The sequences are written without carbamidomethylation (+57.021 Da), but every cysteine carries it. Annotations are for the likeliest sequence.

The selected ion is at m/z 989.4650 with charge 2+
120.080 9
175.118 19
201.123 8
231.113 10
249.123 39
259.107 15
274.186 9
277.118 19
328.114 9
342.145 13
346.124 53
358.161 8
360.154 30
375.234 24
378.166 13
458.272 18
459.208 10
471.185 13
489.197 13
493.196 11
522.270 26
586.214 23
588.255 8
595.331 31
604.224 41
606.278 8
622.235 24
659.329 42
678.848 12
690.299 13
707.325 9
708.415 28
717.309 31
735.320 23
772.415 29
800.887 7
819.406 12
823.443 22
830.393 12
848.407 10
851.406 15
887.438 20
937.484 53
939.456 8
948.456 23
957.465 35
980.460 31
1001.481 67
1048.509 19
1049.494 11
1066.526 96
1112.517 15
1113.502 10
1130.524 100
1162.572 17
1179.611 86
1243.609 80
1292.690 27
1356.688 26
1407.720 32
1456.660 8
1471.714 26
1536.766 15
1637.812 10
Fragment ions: 120.080 -> immonium F; 175.118 -> y1; 201.123 -> internal TV; 249.123 -> a2; 259.107 -> b2-H2O; 274.186 -> y2; 277.118 -> b2; 328.114 -> internal TED-H2O; 346.124 -> internal TED; 358.161 -> internal EDL; 360.154 -> b3-H2O; 375.234 -> y3; 378.166 -> b3; 458.272 -> y4-CH4SO; 459.208 -> internal TEDL; 489.197 -> b4-H2O; 493.196 -> internal FTED; 522.270 -> y4; 595.331 -> y5-CH4SO; 604.224 -> b5-H2O; 622.235 -> b5; 659.329 -> y5; 678.848 -> y11²⁺; 707.325 -> a6; 708.415 -> y6-CH4SO; 717.309 -> b6-H2O; 735.320 -> b6; 772.415 -> y6; 800.887 -> y13²⁺; 819.406 -> y14-CH4SO²⁺; 823.443 -> y7-CH4SO; 830.393 -> b7-H2O; 848.407 -> b7; 851.406 -> y14²⁺; 887.438 -> y7; 937.484 -> y8-CH4SO; 957.465 -> p-CH4SO²⁺; 980.460 -> p-H2O²⁺; 1001.481 -> y8; 1066.526 -> y9-CH4SO; 1112.517 -> y9-H2O; 1113.502 -> y9-NH3; 1130.524 -> y9; 1179.611 -> y10-CH4SO; 1243.609 -> y10; 1292.690 -> y11-CH4SO; 1356.688 -> y11; 1407.720 -> y12-CH4SO; 1456.660 -> b12; 1471.714 -> y12; 1536.766 -> y13-CH4SO; 1637.812 -> y14-CH4SO
Proposed sequence: EFTEDLLENDIHM[Oxidation]TVR
Estimated confidence: firm
Calculated mass: 1976.9150 Da; Explained intensity: 89%; Bonds covered: 14 of 15; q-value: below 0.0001; Source protein: Chalcone isomerase domain-containing protein (KIW84_032202, A0A9D4XV48); Protein positions: 151-166; Observed mass: 1976.915 Da

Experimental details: The origin of the sample is Lathyrus oleraceus. The sample: material: chloroplast membrane fraction; extract: sucrose gradient membrane fraction, in-gel tryptic digest. Digestion: trypsin. The spectra were recorded on Orbitrap Eclipse.